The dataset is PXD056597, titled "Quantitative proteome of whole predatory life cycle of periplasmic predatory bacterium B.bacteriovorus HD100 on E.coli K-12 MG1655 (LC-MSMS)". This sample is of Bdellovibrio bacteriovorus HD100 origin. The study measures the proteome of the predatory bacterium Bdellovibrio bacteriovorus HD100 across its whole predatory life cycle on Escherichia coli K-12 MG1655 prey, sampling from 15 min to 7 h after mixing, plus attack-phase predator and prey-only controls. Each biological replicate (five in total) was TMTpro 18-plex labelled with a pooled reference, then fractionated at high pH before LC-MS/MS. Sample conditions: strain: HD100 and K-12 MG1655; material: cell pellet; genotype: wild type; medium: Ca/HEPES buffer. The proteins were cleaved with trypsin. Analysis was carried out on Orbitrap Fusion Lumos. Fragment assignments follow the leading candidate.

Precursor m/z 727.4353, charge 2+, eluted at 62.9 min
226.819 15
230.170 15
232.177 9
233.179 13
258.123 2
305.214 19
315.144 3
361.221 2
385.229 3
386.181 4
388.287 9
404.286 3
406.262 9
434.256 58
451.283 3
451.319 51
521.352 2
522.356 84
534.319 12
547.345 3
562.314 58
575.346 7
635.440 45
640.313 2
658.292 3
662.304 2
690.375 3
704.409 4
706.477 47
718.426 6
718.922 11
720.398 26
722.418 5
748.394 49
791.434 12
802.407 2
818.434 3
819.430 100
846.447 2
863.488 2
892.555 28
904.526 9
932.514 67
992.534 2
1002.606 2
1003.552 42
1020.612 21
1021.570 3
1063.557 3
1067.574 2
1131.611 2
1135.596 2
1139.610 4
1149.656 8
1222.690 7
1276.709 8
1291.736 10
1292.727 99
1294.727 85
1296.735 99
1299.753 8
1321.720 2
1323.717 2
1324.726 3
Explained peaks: 451.32: y1; 522.36: y2; 635.44: y3; 706.48: y4; 892.56: y5; 1020.61: y6; 434.26: b1; 562.31: b2; 748.39: b3; 819.43: b4; 932.51: b5; 1003.55: b6; 802.41: b4-NH3; 406.26: a1; 534.32: a2; 720.40: a3; 791.43: a4; 718.43: precursor-H2O++; 718.92: precursor-NH3++; 258.12: internal WA; 315.14: internal QW; 386.18: internal QWA; 305.21: whole tag
Best candidate: [+304.2071]-EQWAIAK[+304.2071] - almost certain
Chemical formula: C55[13C]14H110N12[15N]4O17; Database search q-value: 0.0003; From protein: Protease (Bd2692, Q6MJS6); Residues: 102-108; Protein's organism: Bdellovibrio bacteriovorus